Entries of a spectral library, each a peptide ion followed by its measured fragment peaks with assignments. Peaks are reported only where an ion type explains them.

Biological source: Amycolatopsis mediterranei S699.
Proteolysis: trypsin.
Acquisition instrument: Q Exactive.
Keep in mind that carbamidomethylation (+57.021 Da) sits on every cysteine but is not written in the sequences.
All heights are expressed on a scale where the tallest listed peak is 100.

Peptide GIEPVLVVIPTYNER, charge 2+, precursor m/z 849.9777
143.117	29 "a2"
169.133	28 "int PV-28"
171.112	21 "b2"
175.119	12 "y1"
197.128	35 "int PV"
213.159	3 "int VL"
227.104	3 "int EP"
300.156	4 "b3"
304.159	4 "y2"
310.212	33 "int PVL"
312.227	5 "int VLV"
409.278	22 "int PVLV"
496.274	5 "b5"
508.350	18 "int PVLVV"
609.360	11 "b6"
708.427	4 "b7"
762.341	5 "y6-17"
779.368	100 "y6"
892.452	47 "y7"
991.519	88 "y8"
1090.592	59 "y9"
1203.663	36 "y10"
1302.728	3 "y11"
1399.794	17 "y12"
Probability: 99%